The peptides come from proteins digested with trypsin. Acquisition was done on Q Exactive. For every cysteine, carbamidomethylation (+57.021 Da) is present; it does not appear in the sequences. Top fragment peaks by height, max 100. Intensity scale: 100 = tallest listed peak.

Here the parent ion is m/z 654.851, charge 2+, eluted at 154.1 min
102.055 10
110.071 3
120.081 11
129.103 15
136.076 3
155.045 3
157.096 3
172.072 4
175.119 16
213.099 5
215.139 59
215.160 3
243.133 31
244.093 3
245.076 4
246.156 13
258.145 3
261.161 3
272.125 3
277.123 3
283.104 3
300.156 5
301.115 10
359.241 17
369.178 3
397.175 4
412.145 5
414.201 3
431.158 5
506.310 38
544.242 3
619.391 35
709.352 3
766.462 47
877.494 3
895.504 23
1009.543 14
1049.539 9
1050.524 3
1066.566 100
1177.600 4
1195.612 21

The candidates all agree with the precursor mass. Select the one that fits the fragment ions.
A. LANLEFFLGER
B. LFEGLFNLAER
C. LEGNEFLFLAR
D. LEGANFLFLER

Candidate C.

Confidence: 99%
Peak annotations:
1066.566 y9
215.139 a2
766.462 y6
506.310 y4
619.391 y5
243.133 b2
895.504 y7
1195.612 y10
359.241 y3
175.119 y1
1009.543 y8
246.156 y2
120.081 immonium F
102.055 immonium E
301.115 int. EGN
1049.539 y9-NH3
300.156 b3
1177.600 y10-H2O
172.072 int. GN
397.175 b4-NH3
261.161 int. FL
283.104 int. EGN-H2O
414.201 b4
244.093 int. NE
877.494 y7-H2O